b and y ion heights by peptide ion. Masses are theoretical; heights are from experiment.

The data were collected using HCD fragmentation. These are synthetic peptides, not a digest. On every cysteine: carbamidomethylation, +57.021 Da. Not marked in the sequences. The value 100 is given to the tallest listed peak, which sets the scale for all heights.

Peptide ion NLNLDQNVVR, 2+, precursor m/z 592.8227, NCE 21
{175.1190, 19.0} = y1+; {228.1343, 75.0} = b2+; {274.1874, 12.0} = y2+; {342.1772, 24.0} = b3+; {455.2613, 19.0} = b4+; {479.2592, 15.0} = y8++; {487.2987, 10.0} = y4+; {535.8013, 10.0} = y9++
{570.2882, 7.0} = b5+; {615.3573, 9.0} = y5+; {730.3842, 43.0} = y6+; {843.4683, 33.0} = y7+; {911.4581, 9.0} = b8+; {957.5112, 100.0} = y8+; {1010.5266, 7.0} = b9+

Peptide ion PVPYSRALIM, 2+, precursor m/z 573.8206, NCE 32
{150.0583, 8.0} = y1+; {197.1284, 19.0} = b2+; {263.1424, 3.0} = y2+; {475.7600, 18.0} = y8++; {690.3967, 11.0} = y6+; {853.4600, 13.0} = y7+; {884.4988, 1.0} = b8+; {950.5128, 100.0} = y8+
{1049.5812, 2.0} = y9+

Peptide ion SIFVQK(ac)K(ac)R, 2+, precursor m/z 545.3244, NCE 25
{175.1190, 8.0} = y1+; {201.1234, 39.0} = b2+; {322.1979, 11.0} = y4++; {345.2245, 11.0} = y2+; {348.1918, 40.0} = b3+; {371.7321, 9.0} = y5++; {445.2664, 100.0} = y6++; {447.2602, 12.0} = b4+
{501.8084, 3.0} = y7++; {515.3300, 24.0} = y3+; {575.3188, 1.0} = b5+; {643.3886, 78.0} = y4+; {742.4570, 54.0} = y5+; {745.4243, 2.0} = b6+; {889.5254, 77.0} = y6+; {915.5298, 2.0} = b7+

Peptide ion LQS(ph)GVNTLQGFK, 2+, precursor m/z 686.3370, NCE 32
{147.1128, 31.0} = y1+; {242.1499, 55.0} = b2+; {294.1812, 9.0} = y2+; {351.2027, 51.0} = y3+; {409.1483, 9.0} = b3+; {479.2613, 35.0} = y4+; {565.2382, 3.0} = b5+; {629.7950, 5.0} = y11++
{693.3930, 38.0} = y6+; {807.4359, 100.0} = y7+; {906.5043, 18.0} = y8+; {963.5258, 66.0} = y9+; {1130.5242, 41.0} = y10+

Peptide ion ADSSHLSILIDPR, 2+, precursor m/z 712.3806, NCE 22
{272.1717, 100.0} = y2+; {387.1987, 3.0} = y3+; {498.1943, 3.0} = b5+; {500.2827, 1.0} = y4+; {532.3166, 1.0} = y9++; {611.2784, 8.0} = b6+; {613.3668, 4.0} = y5+; {619.3486, 6.0} = y11++
{698.3104, 3.0} = b7+; {726.4509, 2.0} = y6+; {811.3945, 5.0} = b8+; {813.4828, 7.0} = y7+; {924.4785, 4.0} = b9+; {926.5670, 3.0} = y8+; {1037.5626, 5.0} = b10+; {1152.5895, 68.0} = b11+

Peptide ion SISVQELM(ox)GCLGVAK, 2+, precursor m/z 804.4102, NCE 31
{147.1128, 40.7} = y1+; {201.1234, 89.6} = b2+; {218.1499, 61.6} = y2+; {288.1554, 64.0} = b3+; {317.2183, 10.5} = y3+; {374.2398, 64.0} = y4+; {387.2238, 4.7} = b4+; {487.3239, 25.6} = y5+
{515.2824, 8.1} = b5+; {611.3019, 16.3} = y11++; {644.3250, 10.5} = b6+; {647.3545, 14.0} = y6+; {660.8361, 5.8} = y12++; {704.3760, 100.0} = y7+; {851.4114, 82.6} = y8+; {964.4954, 79.1} = y9+
{1093.5381, 83.7} = y10+; {1221.5966, 79.1} = y11+; {1320.6650, 14.0} = y12+; {1390.6705, 5.8} = b13+; {1407.6970, 31.4} = y13+